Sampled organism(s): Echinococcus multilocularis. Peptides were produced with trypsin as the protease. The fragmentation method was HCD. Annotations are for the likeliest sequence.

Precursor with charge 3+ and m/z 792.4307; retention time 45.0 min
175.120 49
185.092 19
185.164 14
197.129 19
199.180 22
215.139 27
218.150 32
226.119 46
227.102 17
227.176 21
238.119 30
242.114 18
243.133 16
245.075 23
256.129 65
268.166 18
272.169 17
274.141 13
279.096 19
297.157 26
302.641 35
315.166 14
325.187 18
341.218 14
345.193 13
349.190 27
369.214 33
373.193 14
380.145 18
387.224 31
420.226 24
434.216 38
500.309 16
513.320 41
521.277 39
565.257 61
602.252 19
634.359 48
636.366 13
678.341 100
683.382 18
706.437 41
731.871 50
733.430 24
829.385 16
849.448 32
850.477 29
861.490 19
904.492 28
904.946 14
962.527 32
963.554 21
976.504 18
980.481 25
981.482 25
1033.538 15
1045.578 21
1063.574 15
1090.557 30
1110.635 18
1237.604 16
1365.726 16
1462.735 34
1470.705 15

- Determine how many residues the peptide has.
  Its length is 24 residues.

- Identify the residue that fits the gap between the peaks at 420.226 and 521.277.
  That is a gap of 101.051, so it matches threonine (T) (residue mass 101.048).

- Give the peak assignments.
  {"218.150": "y2", "226.119": "PGA internal", "256.129": "b3-H2O", "274.141": "b3", "315.166": "GASV internal", "325.187": "VPGA internal", "341.218": "QVL internal", "349.190": "y3", "369.214": "b4-H2O", "387.224": "b4", "420.226": "y4", "500.309": "b5", "521.277": "y5", "634.359": "y6", "731.871": "y14++", "733.430": "y7", "861.490": "y8", "976.504": "y9", "1090.557": "y10", "1462.735": "y14"}

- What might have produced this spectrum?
  ATTLIGASVVPGAFNDQVLTAMAK (prob. 99%)
Likely also present: ILIHNEELTYDELILMMQR, charge 3, m/z 792.08; its peaks: y1 175.120, b2 227.176, y3 434.216, y4 565.257, y5 678.341, b7 849.448, b8 962.527, b9 1063.574, b12 1470.705